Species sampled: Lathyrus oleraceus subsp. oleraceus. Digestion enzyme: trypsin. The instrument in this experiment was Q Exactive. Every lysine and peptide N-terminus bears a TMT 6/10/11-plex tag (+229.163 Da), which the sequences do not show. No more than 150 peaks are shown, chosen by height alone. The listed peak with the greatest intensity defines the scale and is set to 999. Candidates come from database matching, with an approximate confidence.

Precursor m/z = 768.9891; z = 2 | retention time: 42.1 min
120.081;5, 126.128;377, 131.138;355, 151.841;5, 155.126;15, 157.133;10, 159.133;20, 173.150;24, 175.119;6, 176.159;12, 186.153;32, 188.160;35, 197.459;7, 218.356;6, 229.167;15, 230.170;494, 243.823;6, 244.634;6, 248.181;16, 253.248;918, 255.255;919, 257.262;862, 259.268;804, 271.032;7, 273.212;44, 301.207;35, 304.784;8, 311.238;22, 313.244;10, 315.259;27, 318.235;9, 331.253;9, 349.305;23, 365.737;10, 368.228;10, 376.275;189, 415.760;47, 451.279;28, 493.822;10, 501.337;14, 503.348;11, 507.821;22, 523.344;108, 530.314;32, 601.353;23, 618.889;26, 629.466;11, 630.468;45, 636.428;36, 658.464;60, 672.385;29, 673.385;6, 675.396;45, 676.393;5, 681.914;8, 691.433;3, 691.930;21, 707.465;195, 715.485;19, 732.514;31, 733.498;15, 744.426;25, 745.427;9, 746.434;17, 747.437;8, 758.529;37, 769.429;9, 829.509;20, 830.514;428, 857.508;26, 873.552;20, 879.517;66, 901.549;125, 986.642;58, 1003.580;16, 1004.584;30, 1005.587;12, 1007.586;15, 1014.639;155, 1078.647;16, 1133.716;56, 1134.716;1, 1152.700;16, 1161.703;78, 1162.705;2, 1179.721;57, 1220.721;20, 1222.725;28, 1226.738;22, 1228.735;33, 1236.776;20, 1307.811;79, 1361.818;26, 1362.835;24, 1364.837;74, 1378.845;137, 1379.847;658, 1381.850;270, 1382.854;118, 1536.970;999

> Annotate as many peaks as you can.
376.275: y1 +K
523.344: y2 +F
636.428: y3 +L
707.465: y4 +A
879.517: y6 +GD
1236.776: y7 +K
618.889: y7^2
301.207: b1 +A
658.464: b2 +K
715.485: b3 +G
830.514: b4 +D
415.760: b4^2
901.549: b5 +A
451.279: b5^2
1014.639: b6 +L
507.821: b6^2
1161.703: b7 +F
273.212: a1
630.468: a2
873.552: a5
986.642: a6
1133.716: a7
1536.970: parent
120.081: imm(F)
230.170: whole tag
126.128: tag reporter
131.138: tag reporter
1134.716: a7 isotope
1162.705: b7 isotope

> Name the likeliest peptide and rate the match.
AKGDALFK
How sure: 99%
Could also be: none

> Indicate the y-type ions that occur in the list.
y1, y2, y3, y4, y6 and y7.

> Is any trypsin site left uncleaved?
1: after K2.

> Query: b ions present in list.
b1, b2, b3, b4, b5, b6 and b7.